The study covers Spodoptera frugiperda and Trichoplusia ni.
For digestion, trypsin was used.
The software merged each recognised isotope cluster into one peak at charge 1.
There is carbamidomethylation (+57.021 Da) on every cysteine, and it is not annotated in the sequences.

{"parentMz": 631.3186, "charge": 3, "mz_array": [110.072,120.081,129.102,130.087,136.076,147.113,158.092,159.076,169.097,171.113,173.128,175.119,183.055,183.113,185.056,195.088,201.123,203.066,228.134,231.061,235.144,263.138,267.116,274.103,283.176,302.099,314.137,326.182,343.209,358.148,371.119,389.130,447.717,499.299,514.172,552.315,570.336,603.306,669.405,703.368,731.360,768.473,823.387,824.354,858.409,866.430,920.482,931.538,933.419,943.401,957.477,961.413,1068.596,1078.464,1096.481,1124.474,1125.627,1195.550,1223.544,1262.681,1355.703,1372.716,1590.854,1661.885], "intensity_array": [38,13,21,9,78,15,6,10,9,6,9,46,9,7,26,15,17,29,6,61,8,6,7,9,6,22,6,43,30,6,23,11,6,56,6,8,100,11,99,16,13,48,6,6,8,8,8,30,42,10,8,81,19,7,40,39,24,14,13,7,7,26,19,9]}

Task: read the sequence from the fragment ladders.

With m/z 631.3186 and charge 3+, the precursor has a neutral mass of 1890.934 Da.

y ladder (C-terminus first), start = water + proton (19.018):
y1 175.119: +156.101 = R
y3 343.209: +168.090 = a mass that would fit A + P
y? 499.299: +156.090 = a mass that would fit R, or G + V
y? 570.336: +71.037 = A
y? 669.405: +99.069 = V
y? 768.473: +99.068 = V
y? 931.538: +163.065 = Y
y? 1068.596: +137.058 = H
y? 1125.627: +57.031 = G
y? 1262.681: +137.054 = H
y? 1590.854: +328.173 = an unassigned stretch
y? 1661.885: +71.031 = A
End of the y ladder to MH+: 230.06 = a mass that would fit D + D

Take a proton (1.007) as the start and read the b series from the N-terminus:
b2 231.061: +230.054 = a mass that would fit D + D
b3 302.099: +71.038 = A
b4 389.130: +87.031 = S
b? 824.354: +435.224 = an unassigned stretch
b? 961.413: +137.059 = H
b? 1124.474: +163.061 = Y
b? 1223.544: +99.070 = V

b 389.130 plus y 1262.681 differs from the neutral mass plus two protons by 241.14 = a mass that would fit L/I + Q

Sequence with mass gaps: [230.054]AS[241.14]HGHYVVA[156.090][168.090]R.

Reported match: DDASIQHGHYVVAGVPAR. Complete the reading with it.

230.054 Da is DD, whose residues add up to 230.054.
241.14 Da is IQ, whose residues add up to 241.143.
156.090 Da is GV, whose residues add up to 156.090.
168.090 Da is PA, whose residues add up to 168.090.
The peptide's calculated mass is 1890.934 Da.

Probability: 99%
What each peak is:
  570.336 y6
  669.405 y7
  961.413 b9
  136.076 Y immonium
  231.061 b2
  499.299 y5
  768.473 y8
  175.119 y1
  326.182 y3-17
  933.419 a9
  1096.481 a10
  1124.474 b10
  110.072 H immonium
  343.209 y3
  931.538 y9
  203.066 a2
  1125.627 y11
  371.119 b4-18
  302.099 b3
  1068.596 y10
  1590.854 y15
  201.123 internal-SI
  195.088 internal-HG
  1195.550 a11
  1223.544 b11
  389.130 b4
  943.401 b9-18
  159.076 internal-AS
  169.097 internal-PA
  173.128 internal-SI-28
  274.103 a3
  1661.885 y16
  235.144 internal-YV-28
  183.113 internal-SI-18
  1262.681 y12
  824.354 b8
  228.134 internal-VAG
  158.092 y1-17
  263.138 internal-YV
  358.148 internal-GHY
  171.113 internal-VA